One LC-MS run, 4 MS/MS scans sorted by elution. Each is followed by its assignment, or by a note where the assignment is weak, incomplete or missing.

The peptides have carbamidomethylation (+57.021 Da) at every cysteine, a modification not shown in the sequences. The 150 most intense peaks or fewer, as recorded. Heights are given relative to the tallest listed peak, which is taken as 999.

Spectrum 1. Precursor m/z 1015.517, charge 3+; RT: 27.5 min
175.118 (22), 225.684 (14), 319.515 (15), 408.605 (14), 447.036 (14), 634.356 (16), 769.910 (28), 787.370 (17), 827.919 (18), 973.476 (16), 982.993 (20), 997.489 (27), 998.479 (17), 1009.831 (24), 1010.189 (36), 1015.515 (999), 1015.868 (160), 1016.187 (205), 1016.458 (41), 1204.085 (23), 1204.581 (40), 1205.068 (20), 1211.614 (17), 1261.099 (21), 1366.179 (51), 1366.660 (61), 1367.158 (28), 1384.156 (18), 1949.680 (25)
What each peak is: none made
Likeliest peptide: unidentified

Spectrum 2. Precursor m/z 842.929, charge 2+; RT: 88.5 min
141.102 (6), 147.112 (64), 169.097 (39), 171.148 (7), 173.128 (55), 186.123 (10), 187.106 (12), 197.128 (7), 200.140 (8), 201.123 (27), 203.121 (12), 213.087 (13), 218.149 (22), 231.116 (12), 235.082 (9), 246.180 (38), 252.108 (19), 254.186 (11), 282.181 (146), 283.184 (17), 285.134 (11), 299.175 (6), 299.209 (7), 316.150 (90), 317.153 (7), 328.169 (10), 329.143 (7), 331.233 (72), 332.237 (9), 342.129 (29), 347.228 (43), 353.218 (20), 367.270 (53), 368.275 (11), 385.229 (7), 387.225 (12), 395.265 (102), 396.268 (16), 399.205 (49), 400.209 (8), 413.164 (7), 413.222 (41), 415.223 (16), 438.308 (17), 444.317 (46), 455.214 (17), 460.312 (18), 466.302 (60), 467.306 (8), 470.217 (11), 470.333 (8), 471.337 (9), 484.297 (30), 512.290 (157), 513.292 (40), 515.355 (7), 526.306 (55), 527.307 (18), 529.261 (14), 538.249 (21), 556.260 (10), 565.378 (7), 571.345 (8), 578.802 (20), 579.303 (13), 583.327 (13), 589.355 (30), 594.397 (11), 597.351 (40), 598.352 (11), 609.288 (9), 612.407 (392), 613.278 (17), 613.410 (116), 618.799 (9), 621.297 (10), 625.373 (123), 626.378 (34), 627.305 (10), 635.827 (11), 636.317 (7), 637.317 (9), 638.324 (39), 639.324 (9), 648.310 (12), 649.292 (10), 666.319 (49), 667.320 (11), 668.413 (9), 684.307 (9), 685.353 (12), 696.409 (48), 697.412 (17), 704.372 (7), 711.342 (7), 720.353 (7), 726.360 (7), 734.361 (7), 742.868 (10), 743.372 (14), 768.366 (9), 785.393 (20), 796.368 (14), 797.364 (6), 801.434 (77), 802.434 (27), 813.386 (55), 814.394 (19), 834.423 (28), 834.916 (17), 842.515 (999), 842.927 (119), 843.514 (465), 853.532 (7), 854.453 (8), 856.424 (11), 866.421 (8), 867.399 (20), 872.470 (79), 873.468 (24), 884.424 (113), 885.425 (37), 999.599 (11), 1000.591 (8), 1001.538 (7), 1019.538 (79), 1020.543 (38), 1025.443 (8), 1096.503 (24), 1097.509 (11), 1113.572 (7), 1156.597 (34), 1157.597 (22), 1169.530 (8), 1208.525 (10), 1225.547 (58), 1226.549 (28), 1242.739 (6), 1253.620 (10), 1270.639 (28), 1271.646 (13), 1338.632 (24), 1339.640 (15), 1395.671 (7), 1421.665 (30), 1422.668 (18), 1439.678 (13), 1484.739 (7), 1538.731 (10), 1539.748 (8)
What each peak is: none made
Likeliest peptide: none found

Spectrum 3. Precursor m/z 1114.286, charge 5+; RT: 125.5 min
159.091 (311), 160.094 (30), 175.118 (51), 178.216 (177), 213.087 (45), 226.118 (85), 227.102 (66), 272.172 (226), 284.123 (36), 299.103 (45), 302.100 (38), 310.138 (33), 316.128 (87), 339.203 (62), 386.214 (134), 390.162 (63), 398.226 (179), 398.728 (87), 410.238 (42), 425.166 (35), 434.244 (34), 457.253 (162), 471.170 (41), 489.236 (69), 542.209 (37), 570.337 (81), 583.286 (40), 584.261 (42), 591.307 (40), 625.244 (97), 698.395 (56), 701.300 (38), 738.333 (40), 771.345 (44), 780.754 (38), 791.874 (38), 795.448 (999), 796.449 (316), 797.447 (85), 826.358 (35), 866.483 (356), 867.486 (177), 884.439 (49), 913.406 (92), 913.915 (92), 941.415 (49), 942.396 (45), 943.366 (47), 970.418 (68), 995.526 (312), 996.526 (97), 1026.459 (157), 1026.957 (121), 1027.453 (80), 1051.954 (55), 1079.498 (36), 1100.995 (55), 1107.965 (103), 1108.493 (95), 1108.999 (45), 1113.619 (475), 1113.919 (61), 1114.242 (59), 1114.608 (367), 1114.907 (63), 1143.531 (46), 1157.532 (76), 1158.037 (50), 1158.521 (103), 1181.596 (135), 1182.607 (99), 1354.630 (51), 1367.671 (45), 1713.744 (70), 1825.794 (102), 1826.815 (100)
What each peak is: none made
Likeliest peptide: unidentified

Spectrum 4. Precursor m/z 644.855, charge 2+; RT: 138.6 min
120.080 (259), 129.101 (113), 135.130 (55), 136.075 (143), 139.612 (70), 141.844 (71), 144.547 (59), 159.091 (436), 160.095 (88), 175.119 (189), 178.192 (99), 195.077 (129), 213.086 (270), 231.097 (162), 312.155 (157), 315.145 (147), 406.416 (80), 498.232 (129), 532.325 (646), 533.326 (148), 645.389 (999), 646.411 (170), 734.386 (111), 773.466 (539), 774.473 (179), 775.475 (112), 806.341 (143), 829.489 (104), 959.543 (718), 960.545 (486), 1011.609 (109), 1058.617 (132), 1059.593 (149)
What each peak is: none made
Likeliest peptide: unidentified

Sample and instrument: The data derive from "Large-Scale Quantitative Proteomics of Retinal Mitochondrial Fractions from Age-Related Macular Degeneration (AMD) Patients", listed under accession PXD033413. Sample species: Homo sapiens. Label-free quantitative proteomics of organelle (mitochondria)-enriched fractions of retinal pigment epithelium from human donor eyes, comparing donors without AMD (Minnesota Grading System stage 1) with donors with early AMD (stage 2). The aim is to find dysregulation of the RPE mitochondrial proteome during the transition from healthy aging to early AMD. Sample conditions: material: retinal pigment epithelium, organelle-enriched fraction; clinical group: no AMD (Minnesota Grading System stage 1). Enzyme: trypsin. Measured on Orbitrap Fusion Lumos.